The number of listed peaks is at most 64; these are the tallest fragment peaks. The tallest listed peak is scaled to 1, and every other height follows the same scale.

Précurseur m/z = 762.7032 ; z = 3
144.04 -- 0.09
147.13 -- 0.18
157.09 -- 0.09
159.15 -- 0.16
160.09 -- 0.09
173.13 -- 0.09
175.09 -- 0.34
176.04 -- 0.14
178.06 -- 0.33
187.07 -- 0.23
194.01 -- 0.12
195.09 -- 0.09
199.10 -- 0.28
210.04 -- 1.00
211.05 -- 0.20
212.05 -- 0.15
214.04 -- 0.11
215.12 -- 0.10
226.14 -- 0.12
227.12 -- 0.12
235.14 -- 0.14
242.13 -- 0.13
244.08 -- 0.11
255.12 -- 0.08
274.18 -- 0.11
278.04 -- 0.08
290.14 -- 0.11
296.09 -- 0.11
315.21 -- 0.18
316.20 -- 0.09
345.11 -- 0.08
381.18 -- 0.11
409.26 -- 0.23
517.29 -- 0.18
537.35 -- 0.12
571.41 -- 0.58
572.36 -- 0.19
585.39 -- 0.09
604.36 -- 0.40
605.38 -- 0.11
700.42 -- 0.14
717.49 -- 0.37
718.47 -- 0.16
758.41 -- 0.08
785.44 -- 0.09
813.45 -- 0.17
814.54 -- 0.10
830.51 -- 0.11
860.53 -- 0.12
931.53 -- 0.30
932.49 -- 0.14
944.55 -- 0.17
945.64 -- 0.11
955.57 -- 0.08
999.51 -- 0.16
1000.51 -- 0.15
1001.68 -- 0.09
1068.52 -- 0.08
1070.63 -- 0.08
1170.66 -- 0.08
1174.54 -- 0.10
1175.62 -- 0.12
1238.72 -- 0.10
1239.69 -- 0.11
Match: FSDVAHGVWIGSVAC[Carbamidomethyl]EPLADR, 99%
Modifications: carbamidomethylation on C15
Intensity explained: 27%
Cleavages seen: 11 of 20
Observed mass: 2285.088 Da
Order not shown by the fragments: F1-S2, D3-V8, S12-V13, P17-A19
What each peak is: Imm-W = 159.15, y1 = 175.09, b2 = 235.14, y2 = 290.14, y5 = 571.41, y5 isotope = 572.36, b11++ = 585.39, y6 = 700.42, b8 = 813.45, b8 isotope = 814.54, y7 = 860.53, y8 = 931.53, y8 isotope = 932.49, b9 = 999.51, y11 = 1174.54

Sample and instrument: The protein sample was treated with trypsin for digestion. For these spectra the fragmentation method was HCD. MS2 resolution: low (0.5 m/z tolerance).